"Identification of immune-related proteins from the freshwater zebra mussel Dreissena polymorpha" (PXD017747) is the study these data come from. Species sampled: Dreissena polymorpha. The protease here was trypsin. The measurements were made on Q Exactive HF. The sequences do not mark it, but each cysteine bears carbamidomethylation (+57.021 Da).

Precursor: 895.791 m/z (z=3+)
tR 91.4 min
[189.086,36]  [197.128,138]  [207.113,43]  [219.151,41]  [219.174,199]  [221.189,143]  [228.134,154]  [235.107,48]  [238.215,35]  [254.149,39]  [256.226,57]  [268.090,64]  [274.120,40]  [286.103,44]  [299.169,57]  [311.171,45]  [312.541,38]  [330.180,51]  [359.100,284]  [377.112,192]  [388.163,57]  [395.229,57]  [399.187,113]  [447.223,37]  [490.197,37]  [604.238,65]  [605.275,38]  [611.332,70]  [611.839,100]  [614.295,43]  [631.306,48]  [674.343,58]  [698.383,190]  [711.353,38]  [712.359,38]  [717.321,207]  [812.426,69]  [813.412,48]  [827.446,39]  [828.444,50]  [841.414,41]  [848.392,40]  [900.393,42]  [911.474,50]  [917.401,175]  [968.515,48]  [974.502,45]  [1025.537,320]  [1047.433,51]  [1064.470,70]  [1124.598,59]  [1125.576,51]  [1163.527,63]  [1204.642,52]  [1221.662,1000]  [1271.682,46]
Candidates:
  DTCINIAEFVTTVPVGGVNGFVFTK (prob. 99%)
PTMs: only the fixed ones
Formula: C122H189N29O37S
Calculated mass: 2684.3520 Da
Intensity explained: 70%
Cleavages seen: 14 of 24
Taxon: Dreissena polymorpha
Measured neutral mass: 2684.351 Da
Order not fixed by the main ion series: D1-C3, A7-E8, T11-V13, G17-V18, G20-V22, F23-K25
Ions assigned:
1221.66: y12
1025.54: y10
359.10: b3-H2O
717.32: b6
377.11: b3
698.38: y6
917.40: b8
228.13: int(IN)
197.13: int(VP)
611.84: y12++ isotope
611.33: y12++
1064.47: b9
812.43: y7
604.24: b5
1163.53: b10
1124.60: y11
299.17: int(NIA)
395.23: y3
388.16: int(CIN)
1204.64: y12-NH3
1047.43: b9-NH3
968.52: y9
311.17: int(PVGG)
274.12: int(CI)
254.15: int(PVG)
490.20: b4
447.22: int(AEFV)
189.09: a2